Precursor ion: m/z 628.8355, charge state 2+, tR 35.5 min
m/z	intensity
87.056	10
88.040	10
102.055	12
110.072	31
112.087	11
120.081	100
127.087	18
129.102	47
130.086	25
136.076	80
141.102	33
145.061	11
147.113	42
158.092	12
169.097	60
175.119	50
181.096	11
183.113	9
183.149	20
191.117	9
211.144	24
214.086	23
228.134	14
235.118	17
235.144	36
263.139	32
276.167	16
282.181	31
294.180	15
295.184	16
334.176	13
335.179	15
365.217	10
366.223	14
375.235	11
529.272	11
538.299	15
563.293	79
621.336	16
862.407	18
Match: APLLPSDPYQR (99%)
Chemical formula: C57H89N15O17
Theoretical neutral mass: 1255.6561 Da
Precursor mass error: +0.3 ppm
Share of listed intensity explained: 37%
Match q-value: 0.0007
Measured neutral mass: 1255.656 Da
Stretches of unproven order: A1-P2, P5-D7, P8-Q10
What each peak is: imm D = 88.040 | imm R-NH3 = 112.087 | imm Y = 136.076 | a2 = 141.102 | y1-NH3 = 158.092 | b2 = 169.097 | y1 = 175.119 | b3 = 282.181 | y4 = 563.293 | y7 = 862.407

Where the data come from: The sample was digested using trypsin. The fragments were produced by HCD.